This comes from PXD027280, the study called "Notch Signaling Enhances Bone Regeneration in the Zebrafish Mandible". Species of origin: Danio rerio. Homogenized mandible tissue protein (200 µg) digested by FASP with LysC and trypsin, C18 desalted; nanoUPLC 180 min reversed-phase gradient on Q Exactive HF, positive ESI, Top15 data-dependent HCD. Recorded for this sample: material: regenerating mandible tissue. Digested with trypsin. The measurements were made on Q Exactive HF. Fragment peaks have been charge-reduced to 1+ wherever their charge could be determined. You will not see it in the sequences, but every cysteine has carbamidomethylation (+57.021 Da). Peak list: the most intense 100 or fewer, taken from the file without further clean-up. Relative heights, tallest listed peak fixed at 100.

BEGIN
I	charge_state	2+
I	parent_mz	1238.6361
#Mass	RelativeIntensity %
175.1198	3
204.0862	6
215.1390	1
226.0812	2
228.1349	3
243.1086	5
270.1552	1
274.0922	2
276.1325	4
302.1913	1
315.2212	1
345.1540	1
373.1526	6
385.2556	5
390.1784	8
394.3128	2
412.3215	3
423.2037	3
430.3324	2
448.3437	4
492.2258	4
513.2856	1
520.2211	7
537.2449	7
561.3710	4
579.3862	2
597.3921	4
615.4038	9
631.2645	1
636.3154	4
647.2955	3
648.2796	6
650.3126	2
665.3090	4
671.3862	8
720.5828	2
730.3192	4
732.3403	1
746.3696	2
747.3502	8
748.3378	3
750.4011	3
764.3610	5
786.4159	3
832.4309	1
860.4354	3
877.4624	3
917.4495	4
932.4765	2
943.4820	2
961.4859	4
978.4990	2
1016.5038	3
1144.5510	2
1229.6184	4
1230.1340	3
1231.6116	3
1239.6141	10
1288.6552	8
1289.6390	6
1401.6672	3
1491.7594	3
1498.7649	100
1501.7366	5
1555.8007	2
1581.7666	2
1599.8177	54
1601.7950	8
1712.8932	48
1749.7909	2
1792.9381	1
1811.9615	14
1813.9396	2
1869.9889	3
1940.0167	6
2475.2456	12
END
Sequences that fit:
1. QNFFQVITPLGSQVMDATNPIR (confidence 99%)
PTMs: none; Intensity explained: 72%; Backbone bonds with an ion: 15 of 21; Source protein: Apolipoprotein A-Ib (apoa1b, A0A0R4IKF0); Measured neutral mass: 2475.258 Da; Peptide ends: one end was not made by the enzyme; Residues whose order the peaks leave open: Q1-N2, P9-L10, S12-Q13, A17-N19, P20-I21
Identified fragments: [(175.12, "y1"), (385.26, "y3"), (671.39, "y6"), (786.42, "y7"), (917.45, "y8"), (1016.50, "y9"), (1231.61, "y11"), (1288.66, "y12"), (1498.76, "y14"), (1599.82, "y15"), (1712.89, "y16"), (1811.96, "y17"), (1940.02, "y18"), (243.11, "b2"), (390.18, "b3"), (537.24, "b4"), (665.31, "b5"), (764.36, "b6"), (877.46, "b7"), (978.50, "b8"), (636.32, "y12-NH3++"), (226.08, "b2-NH3"), (373.15, "b3-NH3"), (520.22, "b4-NH3"), (647.30, "b5-H2O"), (648.28, "b5-NH3"), (746.37, "b6-H2O"), (747.35, "b6-NH3"), (860.44, "b7-NH3"), (961.49, "b8-NH3"), (1229.62, "precursor-H2O++"), (215.14, "internal-IT"), (228.13, "internal-QV"), (276.13, "internal-FQ"), (423.20, "internal-FFQ")]